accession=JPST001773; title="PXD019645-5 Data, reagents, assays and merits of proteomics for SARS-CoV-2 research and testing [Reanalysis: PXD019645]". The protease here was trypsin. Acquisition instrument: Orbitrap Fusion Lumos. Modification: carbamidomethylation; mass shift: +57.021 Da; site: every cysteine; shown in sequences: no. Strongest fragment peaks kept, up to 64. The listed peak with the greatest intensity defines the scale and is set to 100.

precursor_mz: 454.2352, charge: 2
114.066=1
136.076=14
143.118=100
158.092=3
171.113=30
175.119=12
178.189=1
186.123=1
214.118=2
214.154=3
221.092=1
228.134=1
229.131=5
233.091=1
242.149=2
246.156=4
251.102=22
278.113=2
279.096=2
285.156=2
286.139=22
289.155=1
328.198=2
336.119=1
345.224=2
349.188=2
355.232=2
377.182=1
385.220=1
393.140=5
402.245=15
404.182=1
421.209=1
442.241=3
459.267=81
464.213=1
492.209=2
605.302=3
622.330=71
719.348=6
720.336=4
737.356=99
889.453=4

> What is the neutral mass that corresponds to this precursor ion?
906.456 Da, the result of (m/z minus 1.00728) times 2.

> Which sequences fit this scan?
GLDYGGVAR [99%]

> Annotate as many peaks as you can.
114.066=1 [unassigned]
136.076=14 [imm Y]
143.118=100 [a2]
158.092=3 [y1-NH3]
171.113=30 [b2]
175.119=12 [y1]
178.189=1 [unassigned]
186.123=1 [unassigned]
214.118=2 [int(GGV)]
214.154=3 [unassigned]
221.092=1 [int(YG)]
228.134=1 [int(GVA)]
229.131=5 [y2-NH3]
233.091=1 [unassigned]
242.149=2 [unassigned]
246.156=4 [y2]
251.102=22 [int(DY-CO)]
278.113=2 [int(YGG)]
279.096=2 [int(DY)]
285.156=2 [int(GGVA)]
286.139=22 [b3]
289.155=1 [unassigned]
328.198=2 [y3-NH3]
336.119=1 [int(DYG)]
345.224=2 [y3]
349.188=2 [unassigned]
355.232=2 [unassigned]
377.182=1 [int(YGGV)]
385.220=1 [y4-NH3]
393.140=5 [int(DYGG)]
402.245=15 [y4]
404.182=1 [unassigned]
421.209=1 [unassigned]
442.241=3 [y5-NH3]
459.267=81 [y5]
464.213=1 [unassigned]
492.209=2 [unassigned]
605.302=3 [y6-NH3]
622.330=71 [y6]
719.348=6 [y7-H2O]
720.336=4 [y7-NH3]
737.356=99 [y7]
889.453=4 [unassigned]

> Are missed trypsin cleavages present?
No missed sites.

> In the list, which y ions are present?
y1, y2, y3, y4, y5, y6 and y7.